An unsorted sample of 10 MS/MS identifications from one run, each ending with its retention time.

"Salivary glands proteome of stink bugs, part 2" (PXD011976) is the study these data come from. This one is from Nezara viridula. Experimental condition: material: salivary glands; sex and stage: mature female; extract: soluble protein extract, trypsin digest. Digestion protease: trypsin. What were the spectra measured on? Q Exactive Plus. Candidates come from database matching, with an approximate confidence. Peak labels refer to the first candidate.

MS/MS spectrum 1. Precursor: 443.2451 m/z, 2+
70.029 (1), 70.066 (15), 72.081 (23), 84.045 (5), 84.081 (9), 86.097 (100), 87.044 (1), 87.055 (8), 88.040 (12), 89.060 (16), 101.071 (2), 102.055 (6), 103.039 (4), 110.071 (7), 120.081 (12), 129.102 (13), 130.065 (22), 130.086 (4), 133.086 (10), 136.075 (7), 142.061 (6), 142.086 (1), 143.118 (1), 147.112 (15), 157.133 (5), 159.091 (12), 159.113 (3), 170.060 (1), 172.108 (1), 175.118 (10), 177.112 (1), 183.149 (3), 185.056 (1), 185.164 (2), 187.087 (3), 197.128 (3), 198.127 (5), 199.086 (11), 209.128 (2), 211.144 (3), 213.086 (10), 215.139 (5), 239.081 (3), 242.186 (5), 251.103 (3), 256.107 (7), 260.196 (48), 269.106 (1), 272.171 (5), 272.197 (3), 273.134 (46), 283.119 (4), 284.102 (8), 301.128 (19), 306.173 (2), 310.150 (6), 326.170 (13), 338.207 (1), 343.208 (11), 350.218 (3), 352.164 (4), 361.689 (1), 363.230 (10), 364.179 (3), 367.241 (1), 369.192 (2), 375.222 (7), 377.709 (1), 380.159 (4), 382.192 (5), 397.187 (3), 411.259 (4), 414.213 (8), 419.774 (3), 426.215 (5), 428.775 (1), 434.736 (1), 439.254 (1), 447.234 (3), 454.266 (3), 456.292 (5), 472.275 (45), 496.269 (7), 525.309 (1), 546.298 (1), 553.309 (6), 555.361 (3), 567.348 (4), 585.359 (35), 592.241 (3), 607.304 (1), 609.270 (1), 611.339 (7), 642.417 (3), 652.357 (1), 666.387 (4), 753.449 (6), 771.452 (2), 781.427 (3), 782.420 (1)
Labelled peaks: 147.112 [y1 +K] | 260.196 [y2 +L] | 375.222 [y3 +D] | 472.275 [y4 +P] | 585.359 [y5 +L] | 301.128 [b2 +NW] | 414.213 [b3 +L] | 129.102 [y1-H2O] | 130.086 [y1-NH3] | 242.186 [y2-H2O] | 454.266 [y4-H2O] | 567.348 [y5-H2O] | 377.709 [y6-NH3^2] | 283.119 [b2-H2O] | 284.102 [b2-NH3] | 397.187 [b3-NH3] | 609.270 [b5-NH3] | 87.055 [a1] | 273.134 [a2] | 183.149 [internal LP-CO] | 211.144 [internal LP] | 213.086 [internal PD] | 326.170 [internal LPD] | 439.254 [internal LPDL] | 70.066 [imm. P] | 84.081 [imm. K-NH3] | 86.097 [imm. L/I] | 88.040 [imm. D] | 159.091 [imm. W]
Best candidate: NWLPDLK
Probability correct: 99%
Also possible: nothing close
tR = 37.8 min

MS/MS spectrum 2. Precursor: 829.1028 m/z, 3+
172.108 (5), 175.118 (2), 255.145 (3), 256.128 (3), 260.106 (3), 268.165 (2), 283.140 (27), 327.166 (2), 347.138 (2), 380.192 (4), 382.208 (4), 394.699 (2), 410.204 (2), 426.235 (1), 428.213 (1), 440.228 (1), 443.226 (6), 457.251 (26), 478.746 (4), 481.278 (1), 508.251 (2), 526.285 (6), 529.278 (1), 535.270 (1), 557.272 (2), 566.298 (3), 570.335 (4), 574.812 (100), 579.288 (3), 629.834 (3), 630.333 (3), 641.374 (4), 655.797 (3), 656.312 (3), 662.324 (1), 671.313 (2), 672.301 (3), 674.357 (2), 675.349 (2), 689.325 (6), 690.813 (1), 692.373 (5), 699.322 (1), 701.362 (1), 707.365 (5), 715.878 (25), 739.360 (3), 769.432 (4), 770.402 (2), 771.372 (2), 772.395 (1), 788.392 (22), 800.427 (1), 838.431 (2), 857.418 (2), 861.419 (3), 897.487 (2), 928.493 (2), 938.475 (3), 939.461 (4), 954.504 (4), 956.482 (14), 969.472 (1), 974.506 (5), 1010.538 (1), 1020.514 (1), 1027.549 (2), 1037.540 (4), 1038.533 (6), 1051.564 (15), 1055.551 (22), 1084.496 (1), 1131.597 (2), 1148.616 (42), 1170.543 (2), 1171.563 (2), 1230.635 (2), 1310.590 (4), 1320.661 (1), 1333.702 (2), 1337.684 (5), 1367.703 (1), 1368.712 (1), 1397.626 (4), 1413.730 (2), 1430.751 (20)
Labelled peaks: 175.118 [y1 +R] | 457.251 [y4 +PAN] | 570.335 [y5 +L] | 641.374 [y6 +A] | 769.432 [y7 +Q] | 897.487 [y8 +Q] | 954.504 [y9 +G] | 1051.564 [y10 +P] | 526.285 [y10^2] | 1148.616 [y11 +P] | 574.812 [y11^2] | 1333.702 [y13 +GQ] | 1430.751 [y14 +P] | 715.878 [y14^2] | 426.235 [b5] | 674.357 [b7 +TF] | 788.392 [b8 +N] | 956.482 [b10 +PA] | 1055.551 [b11 +V] | 1337.684 [b14 +PGQ] | 440.228 [y4-NH3] | 1131.597 [y11-NH3] | 566.298 [y11-NH3^2] | 630.333 [y12-NH3^2] | 1413.730 [y14-NH3] | 707.365 [y14-NH3^2] | 771.372 [b8-NH3] | 938.475 [b10-H2O] | 939.461 [b10-NH3] | 1037.540 [b11-H2O] | 1038.533 [b11-NH3] | 1320.661 [b14-NH3] | 928.493 [a10] | 1027.549 [a11] | 256.128 [internal PSA] | 268.165 [internal PAV] | 283.140 [internal NPA] | 327.166 [internal PSAA] | 380.192 [internal PGQP] | 382.208 [internal NPAV] | 428.213 [internal PSAAT] | 508.251 [internal PPGQQ] | 579.288 [internal PPGQQA]
Best candidate: VPSAATFNPAVPGQPPGQQALPANR
Probability correct: 98%
Also possible: nothing close
Likely interfering peptide: VC(cam)SPEDMVGFTESAK [z=2] - 260.106 [b2] | 347.138 [b3] | 535.270 [y5] | 739.360 [y7] | 838.431 [y8] | 969.472 [y9] | 1084.496 [y10] | 1310.590 [y12] | 1397.626 [y13]
tR = 33.6 min

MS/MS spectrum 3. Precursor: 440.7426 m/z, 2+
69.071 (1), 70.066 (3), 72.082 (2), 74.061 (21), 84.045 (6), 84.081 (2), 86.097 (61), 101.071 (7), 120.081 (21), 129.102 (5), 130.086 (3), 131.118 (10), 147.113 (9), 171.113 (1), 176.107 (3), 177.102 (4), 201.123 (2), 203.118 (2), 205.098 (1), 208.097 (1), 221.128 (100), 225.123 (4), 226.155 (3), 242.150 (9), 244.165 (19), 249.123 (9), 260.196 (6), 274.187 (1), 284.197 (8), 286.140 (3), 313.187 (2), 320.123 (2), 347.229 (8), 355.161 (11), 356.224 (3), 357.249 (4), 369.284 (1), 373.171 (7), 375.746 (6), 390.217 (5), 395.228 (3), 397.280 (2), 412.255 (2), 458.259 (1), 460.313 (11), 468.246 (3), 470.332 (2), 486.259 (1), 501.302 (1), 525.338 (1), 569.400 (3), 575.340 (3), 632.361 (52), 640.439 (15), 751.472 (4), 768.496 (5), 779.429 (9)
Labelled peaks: 147.113 [y1 +K] | 260.196 [y2 +I] | 347.229 [y3 +S] | 460.313 [y4 +I] | 575.340 [y5 +D] | 632.361 [y6 +G] | 779.429 [y7 +F] | 390.217 [y7^2] | 249.123 [b2 +TF] | 129.102 [y1-H2O] | 130.086 [y1-NH3] | 74.061 [a1] | 221.128 [a2] | 177.102 [internal FG-CO] | 201.123 [internal IS] | 205.098 [internal FG] | 286.140 [internal GDI] | 320.123 [internal FGD] | 373.171 [internal GDIS] | 84.081 [imm. K-NH3] | 86.097 [imm. L/I] | 120.081 [imm. F]
Best candidate: TFGDISIK
Probability correct: 99%
Also possible: nothing close
tR = 29.1 min

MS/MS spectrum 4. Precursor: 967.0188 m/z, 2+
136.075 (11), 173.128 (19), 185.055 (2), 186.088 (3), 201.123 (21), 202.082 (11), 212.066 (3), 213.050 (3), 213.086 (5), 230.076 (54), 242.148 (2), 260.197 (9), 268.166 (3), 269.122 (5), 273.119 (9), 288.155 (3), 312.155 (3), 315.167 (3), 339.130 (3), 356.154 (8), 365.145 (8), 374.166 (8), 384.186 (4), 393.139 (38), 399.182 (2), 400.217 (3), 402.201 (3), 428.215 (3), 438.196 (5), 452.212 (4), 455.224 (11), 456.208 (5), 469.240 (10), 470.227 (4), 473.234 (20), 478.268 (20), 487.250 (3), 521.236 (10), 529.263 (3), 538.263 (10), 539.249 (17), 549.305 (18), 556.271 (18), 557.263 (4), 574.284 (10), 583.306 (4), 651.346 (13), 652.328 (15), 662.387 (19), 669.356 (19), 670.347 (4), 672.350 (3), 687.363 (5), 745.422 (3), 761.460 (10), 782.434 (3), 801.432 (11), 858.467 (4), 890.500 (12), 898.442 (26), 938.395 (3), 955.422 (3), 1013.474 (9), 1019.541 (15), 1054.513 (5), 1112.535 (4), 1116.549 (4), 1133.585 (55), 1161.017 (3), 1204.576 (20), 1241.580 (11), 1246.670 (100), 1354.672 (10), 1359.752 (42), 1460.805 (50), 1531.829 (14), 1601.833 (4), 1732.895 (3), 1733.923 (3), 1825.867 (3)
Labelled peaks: 260.197 [y2 +LK] | 478.268 [y4 +SM] | 549.305 [y5 +A] | 662.387 [y6 +L] | 761.460 [y7 +V] | 890.500 [y8 +E] | 1019.541 [y9 +E] | 1133.585 [y10 +N] | 1246.670 [y11 +I] | 1359.752 [y12 +I] | 1460.805 [y13 +T] | 1531.829 [y14 +A] | 1732.895 [y16 +SN] | 201.123 [b2 +SL] | 288.155 [b3 +S] | 402.201 [b4 +N] | 473.234 [b5 +A] | 574.284 [b6 +T] | 687.363 [b7 +I] | 1116.549 [y10-NH3] | 384.186 [b4-H2O] | 455.224 [b5-H2O] | 456.208 [b5-NH3] | 556.271 [b6-H2O] | 669.356 [b7-H2O] | 782.434 [b8-H2O] | 173.128 [a2] | 186.088 [internal NA] | 202.082 [internal SN] | 273.119 [internal SNA] | 315.167 [internal LSN] | 374.166 [internal SNAT] | 400.217 [internal NATI]
Best candidate: SLSNATIINEEVLASMLK
Probability correct: 99%
Also possible: nothing close
Likely interfering peptide: DNYVPDVSALEQDVIEVDPESHGMLK [z=3] - 230.076 [b2] | 393.139 [b3] | 672.350 [y6] | 898.442 [y8] | 1013.474 [y9] | 1112.535 [y10] | 1241.580 [y11] | 1354.672 [y12] | 1825.867 [y16]
tR = 55.9 min

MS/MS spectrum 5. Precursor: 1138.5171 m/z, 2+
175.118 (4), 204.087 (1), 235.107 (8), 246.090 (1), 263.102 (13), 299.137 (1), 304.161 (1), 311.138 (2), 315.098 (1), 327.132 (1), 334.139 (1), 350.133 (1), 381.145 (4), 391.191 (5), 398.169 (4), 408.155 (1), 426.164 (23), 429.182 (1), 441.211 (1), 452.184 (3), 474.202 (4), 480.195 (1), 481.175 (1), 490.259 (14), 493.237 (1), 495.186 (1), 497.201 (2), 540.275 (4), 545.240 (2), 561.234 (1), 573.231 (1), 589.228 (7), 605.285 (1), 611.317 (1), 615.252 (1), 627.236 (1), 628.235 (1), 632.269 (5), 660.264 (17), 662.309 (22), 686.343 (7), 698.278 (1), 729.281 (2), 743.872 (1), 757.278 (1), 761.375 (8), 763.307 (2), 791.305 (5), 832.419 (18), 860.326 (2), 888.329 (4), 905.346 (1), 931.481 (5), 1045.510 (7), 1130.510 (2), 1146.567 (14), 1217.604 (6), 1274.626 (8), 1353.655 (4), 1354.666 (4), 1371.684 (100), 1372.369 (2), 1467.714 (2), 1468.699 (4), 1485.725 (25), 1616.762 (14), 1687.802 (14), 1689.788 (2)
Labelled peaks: 175.118 [y1 +R] | 304.161 [y2 +E] | 391.191 [y3 +S] | 490.259 [y4 +V] | 605.285 [y5 +D] | 662.309 [y6 +G] | 761.375 [y7 +V] | 832.419 [y8 +A] | 931.481 [y9 +V] | 1146.567 [y11 +TN] | 1217.604 [y12 +A] | 1274.626 [y13 +G] | 1371.684 [y14 +P] | 686.343 [y14^2] | 1485.725 [y15 +N] | 1616.762 [y16 +M] | 1687.802 [y17 +A] | 263.102 [b2 +DF] | 426.164 [b3 +Y] | 589.228 [b4 +Y] | 660.264 [b5 +A] | 791.305 [b6 +M] | 905.346 [b7 +N] | 1354.666 [y14-NH3] | 1467.714 [y15-H2O] | 1468.699 [y15-NH3] | 408.155 [b3-H2O] | 235.107 [a2] | 398.169 [a3] | 561.234 [a4] | 632.269 [a5] | 763.307 [a6] | 246.090 [internal MN] | 299.137 [internal YY-CO] | 311.138 [internal FY] | 327.132 [internal YY] | 474.202 [internal FYY] | 540.275 [internal PGATNV] | 545.240 [internal FYYA]
Best candidate: DFYYAMNPGATNVAVGDVSER
Probability correct: 99%
Also possible: nothing close
tR = 40.5 min

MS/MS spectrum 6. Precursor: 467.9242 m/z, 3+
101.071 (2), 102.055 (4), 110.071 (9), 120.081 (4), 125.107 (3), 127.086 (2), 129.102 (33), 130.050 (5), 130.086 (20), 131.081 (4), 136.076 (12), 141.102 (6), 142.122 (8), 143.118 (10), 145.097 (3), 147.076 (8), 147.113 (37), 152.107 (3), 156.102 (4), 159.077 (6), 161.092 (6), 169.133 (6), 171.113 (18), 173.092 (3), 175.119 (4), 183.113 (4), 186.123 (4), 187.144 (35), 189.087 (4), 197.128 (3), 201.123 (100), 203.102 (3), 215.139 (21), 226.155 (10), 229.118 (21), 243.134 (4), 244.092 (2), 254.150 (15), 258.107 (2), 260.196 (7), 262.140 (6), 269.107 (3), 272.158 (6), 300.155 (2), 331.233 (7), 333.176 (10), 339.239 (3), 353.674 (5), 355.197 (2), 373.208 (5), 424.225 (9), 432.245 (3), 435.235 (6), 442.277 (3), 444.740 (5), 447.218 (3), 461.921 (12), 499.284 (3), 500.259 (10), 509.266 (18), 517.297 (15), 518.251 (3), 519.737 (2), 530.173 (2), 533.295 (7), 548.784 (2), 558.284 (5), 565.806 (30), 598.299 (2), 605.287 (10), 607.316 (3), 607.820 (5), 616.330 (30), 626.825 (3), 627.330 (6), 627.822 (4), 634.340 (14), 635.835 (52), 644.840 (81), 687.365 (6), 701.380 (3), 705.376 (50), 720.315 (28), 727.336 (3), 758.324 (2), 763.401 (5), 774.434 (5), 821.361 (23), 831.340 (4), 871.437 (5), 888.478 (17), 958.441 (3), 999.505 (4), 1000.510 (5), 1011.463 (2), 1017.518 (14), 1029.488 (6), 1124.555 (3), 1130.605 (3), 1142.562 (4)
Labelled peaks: 147.113 [y1 +K] | 260.196 [y2 +I] | 331.233 [y3 +A] | 517.297 [y5 +GE] | 774.434 [y7 +EK] | 888.478 [y8 +N] | 444.740 [y8^2] | 1017.518 [y9 +E] | 509.266 [y9^2] | 1130.605 [y10 +L] | 565.806 [y10^2] | 616.330 [y11^2 +T] | 644.840 [y12^2 +G] | 171.113 [b2 +LG] | 272.158 [b3 +T] | 1142.562 [b11] | 129.102 [y1-H2O] | 130.086 [y1-NH3] | 499.284 [y5-H2O] | 999.505 [y9-H2O] | 500.259 [y9-H2O^2] | 607.820 [y11-NH3^2] | 635.835 [y12-H2O^2] | 254.150 [b3-H2O] | 1124.555 [b11-H2O] | 143.118 [a2] | 461.921 [p-H2O^3] | 701.380 [p^2] | 131.081 [internal GT-CO] | 159.077 [internal GT] | 186.123 [internal KG] | 187.144 [internal TL-CO] | 197.128 [internal TL-H2O] | 215.139 [internal TL] | 243.134 [internal LE] | 244.092 [internal EN] | 258.107 [internal GEA] | 102.055 [imm. E] | 1000.510 [y9-H2O iso1]
Best candidate: LGTLENEKGEAIK
Probability correct: 99%
Also possible: nothing close
tR = 18.1 min

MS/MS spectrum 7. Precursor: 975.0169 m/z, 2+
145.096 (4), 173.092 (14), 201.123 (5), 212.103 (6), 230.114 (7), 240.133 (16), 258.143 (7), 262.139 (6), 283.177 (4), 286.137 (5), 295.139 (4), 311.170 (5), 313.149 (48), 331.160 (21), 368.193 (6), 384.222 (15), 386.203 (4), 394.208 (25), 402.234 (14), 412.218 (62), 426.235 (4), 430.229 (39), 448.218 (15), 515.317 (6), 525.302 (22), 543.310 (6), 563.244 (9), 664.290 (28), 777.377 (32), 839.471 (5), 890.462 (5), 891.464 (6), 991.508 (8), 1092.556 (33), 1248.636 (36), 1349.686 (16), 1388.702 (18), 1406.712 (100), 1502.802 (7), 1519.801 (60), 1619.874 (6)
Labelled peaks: 262.139 [y2 +DK] | 448.218 [y3 +W] | 563.244 [y4 +D] | 664.290 [y5 +T] | 777.377 [y6 +L] | 890.462 [y7 +L] | 991.508 [y8 +T] | 1092.556 [y9 +T] | 1248.636 [y11 +GV] | 1349.686 [y12 +T] | 1406.712 [y13 +G] | 1519.801 [y14 +I] | 173.092 [b2 +TA] | 230.114 [b3 +G] | 331.160 [b4 +T] | 430.229 [b5 +V] | 543.310 [b6 +I] | 1388.702 [y13-H2O] | 212.103 [b3-H2O] | 313.149 [b4-H2O] | 412.218 [b5-H2O] | 525.302 [b6-H2O] | 145.096 [a2] | 402.234 [a5] | 515.317 [a6] | 201.123 [internal TV] | 240.133 [internal GTV-H2O] | 258.143 [internal GTV]
Best candidate: TAGTVIGTGVTTLLTDWDK
Probability correct: 99%
Also possible: nothing close
tR = 58.1 min

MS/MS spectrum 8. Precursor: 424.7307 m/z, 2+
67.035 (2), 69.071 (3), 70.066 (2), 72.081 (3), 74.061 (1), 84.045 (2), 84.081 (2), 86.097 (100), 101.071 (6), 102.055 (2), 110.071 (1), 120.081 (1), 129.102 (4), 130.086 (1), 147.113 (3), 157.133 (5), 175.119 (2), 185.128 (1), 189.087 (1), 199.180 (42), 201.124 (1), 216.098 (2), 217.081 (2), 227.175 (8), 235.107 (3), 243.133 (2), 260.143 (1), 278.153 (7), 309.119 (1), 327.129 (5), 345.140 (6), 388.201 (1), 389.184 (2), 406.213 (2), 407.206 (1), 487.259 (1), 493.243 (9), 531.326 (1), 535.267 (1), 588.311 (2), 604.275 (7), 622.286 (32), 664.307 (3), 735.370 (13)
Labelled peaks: 147.113 [y1 +K] | 278.153 [y2 +M] | 406.213 [y3 +Q] | 493.243 [y4 +S] | 622.286 [y5 +E] | 735.370 [y6 +I] | 227.175 [b2 +II] | 129.102 [y1-H2O] | 130.086 [y1-NH3] | 260.143 [y2-H2O] | 388.201 [y3-H2O] | 389.184 [y3-NH3] | 604.275 [y5-H2O] | 199.180 [a2] | 189.087 [internal ES-CO] | 216.098 [internal SQ] | 217.081 [internal ES] | 243.133 [internal IE] | 327.129 [internal ESQ-H2O] | 345.140 [internal ESQ] | 84.045 [imm. E-H2O] | 84.081 [imm. K-NH3] | 86.097 [imm. L/I] | 101.071 [imm. Q] | 102.055 [imm. E]
Best candidate: IIESQMK
Probability correct: 99%
Also possible: nothing close
tR = 14.3 min

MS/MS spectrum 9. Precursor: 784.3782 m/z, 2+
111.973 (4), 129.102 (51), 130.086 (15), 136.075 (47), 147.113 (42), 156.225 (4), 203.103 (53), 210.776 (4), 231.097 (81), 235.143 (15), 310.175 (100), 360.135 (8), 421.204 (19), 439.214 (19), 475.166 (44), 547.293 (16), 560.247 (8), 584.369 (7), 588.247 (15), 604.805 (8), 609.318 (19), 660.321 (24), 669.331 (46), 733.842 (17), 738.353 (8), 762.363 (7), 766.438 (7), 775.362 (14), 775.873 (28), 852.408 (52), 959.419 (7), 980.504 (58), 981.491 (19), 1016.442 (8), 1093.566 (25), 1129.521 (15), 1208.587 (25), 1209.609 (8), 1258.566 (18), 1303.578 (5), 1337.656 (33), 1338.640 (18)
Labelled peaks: 147.113 [y1 +K] | 310.175 [y2 +Y] | 439.214 [y3 +E] | 609.318 [y5 +GI] | 738.353 [y6 +E] | 852.408 [y7 +N] | 980.504 [y8 +K] | 1093.566 [y9 +L] | 547.293 [y9^2] | 1208.587 [y10 +D] | 604.805 [y10^2] | 1337.656 [y11 +E] | 669.331 [y11^2] | 733.842 [y12^2 +E] | 231.097 [b2 +TE] | 360.135 [b3 +E] | 475.166 [b4 +D] | 588.247 [b5 +L] | 959.419 [b8 +KNE] | 1016.442 [b9 +G] | 1129.521 [b10 +I] | 1258.566 [b11 +E] | 129.102 [y1-H2O] | 130.086 [y1-NH3] | 421.204 [y3-H2O] | 660.321 [y11-H2O^2] | 203.103 [a2] | 560.247 [a5] | 775.362 [p-H2O^2] | 775.873 [p-NH3^2] | 136.075 [imm. Y]
Best candidate: TEEDLKNEGIEYK
Probability correct: 99%
Also possible: nothing close
tR = 19.6 min

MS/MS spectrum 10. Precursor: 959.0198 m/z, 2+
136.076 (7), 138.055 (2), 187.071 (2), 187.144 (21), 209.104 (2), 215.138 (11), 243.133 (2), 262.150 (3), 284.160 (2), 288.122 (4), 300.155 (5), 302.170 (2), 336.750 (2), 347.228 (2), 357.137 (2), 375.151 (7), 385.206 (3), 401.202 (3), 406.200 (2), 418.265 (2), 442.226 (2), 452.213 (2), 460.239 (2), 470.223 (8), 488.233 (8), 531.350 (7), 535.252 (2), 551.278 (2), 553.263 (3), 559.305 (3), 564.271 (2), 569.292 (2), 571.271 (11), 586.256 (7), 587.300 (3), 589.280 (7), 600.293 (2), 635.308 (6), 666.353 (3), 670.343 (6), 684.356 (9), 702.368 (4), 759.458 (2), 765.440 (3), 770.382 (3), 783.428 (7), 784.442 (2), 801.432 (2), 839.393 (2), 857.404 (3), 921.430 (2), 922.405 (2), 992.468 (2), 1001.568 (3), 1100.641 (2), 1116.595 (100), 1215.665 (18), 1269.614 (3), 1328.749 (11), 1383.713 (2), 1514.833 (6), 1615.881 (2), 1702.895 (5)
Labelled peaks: 347.228 [y3 +SLK] | 418.265 [y4 +A] | 531.350 [y5 +L] | 759.458 [y7 +LD] | 1116.595 [y10 +PME] | 1215.665 [y11 +V] | 1328.749 [y12 +L] | 1702.895 [y16] | 215.138 [b2 +TI] | 302.170 [b3 +S] | 460.239 [b5 +TG] | 589.280 [b6 +E] | 702.368 [b7 +L] | 801.432 [b8 +V] | 284.160 [b3-H2O] | 385.206 [b4-H2O] | 442.226 [b5-H2O] | 571.271 [b6-H2O] | 684.356 [b7-H2O] | 783.428 [b8-H2O] | 187.144 [a2] | 187.071 [internal GE] | 243.133 [internal EL] | 300.155 [internal GEL] | 375.151 [internal STGE] | 401.202 [internal TGEL] | 586.256 [internal PMELD]
Best candidate: TISTGELVPMELDLASLK
Probability correct: 99%
Also possible: nothing close
tR = 55.0 min